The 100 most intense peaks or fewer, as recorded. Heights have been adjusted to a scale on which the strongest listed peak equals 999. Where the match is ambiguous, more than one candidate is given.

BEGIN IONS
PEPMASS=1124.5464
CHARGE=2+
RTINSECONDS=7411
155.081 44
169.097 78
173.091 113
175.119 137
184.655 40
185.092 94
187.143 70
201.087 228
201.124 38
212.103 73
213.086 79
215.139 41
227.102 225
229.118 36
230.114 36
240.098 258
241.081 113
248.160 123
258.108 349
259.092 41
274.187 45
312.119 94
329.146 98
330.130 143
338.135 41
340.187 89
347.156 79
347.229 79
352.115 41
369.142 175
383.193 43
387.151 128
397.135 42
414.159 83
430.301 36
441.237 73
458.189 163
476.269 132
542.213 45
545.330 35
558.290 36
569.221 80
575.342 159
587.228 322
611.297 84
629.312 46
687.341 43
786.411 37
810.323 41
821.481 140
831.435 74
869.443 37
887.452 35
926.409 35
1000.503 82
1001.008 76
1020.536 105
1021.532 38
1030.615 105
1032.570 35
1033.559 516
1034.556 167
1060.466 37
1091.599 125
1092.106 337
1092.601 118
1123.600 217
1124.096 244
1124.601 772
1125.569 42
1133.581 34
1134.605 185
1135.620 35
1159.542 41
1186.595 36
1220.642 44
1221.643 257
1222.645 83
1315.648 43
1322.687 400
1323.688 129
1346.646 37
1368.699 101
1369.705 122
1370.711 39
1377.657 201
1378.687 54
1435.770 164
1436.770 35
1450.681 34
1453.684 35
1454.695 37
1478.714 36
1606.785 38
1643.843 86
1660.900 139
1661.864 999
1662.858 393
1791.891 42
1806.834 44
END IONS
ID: AEEQEPELTSTPN(+0.98)FVVEVTK - 98%
Formula: C98H154N22O38; Calculated mass: 2247.0794 Da; Precursor mass error: -0.5 ppm; Bond coverage: 14 of 19; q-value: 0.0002; Protein: Complement component 1 Q subcomponent-binding protein, mitochondrial (C1qbp, Q8R5L1); Species: Mus musculus; Observed mass: 2247.078 Da
Labelled peaks: a2 at 173.091, int PN(+0.98)-28 at 185.092, int LT-28 at 187.143, b2 at 201.087, int VT at 201.124, int PN(+0.98) at 213.086, int LT at 215.139, int EP at 227.102, int VE at 229.118, int EQ-28 at 230.114, int EQ-18 at 240.098, int EE-18 at 241.081, y2 at 248.160, int EQ at 258.108, int EE at 259.092, b3-18 at 312.119, b3 at 330.130, int PEL at 340.187, y3 at 347.229, int EEQ-18 at 369.142, int EEQ at 387.151, int PELT at 441.237, b4 at 458.189, y4 at 476.269, int PN(+0.98)FVV at 558.290, b5-18 at 569.221, y5 at 575.342, b5 at 587.228, int PELTST at 629.312, y7 at 821.481, y15(2+) at 831.435, y16-17(2+) at 887.452, b8 at 926.409, y9 at 1033.559, y9 isotope at 1034.556, y10 at 1134.605, y11 at 1221.643, y11 isotope at 1222.645, y12 at 1322.687, y12 isotope at 1323.688, y13 at 1435.770, y13 isotope at 1436.770, y15-18 at 1643.843, y15 at 1661.864, y15 isotope at 1662.858

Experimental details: The sample was taken from Mus musculus. Protein digestion was performed with trypsin. MS/MS on Q Exactive Plus, fragmentation by HCD.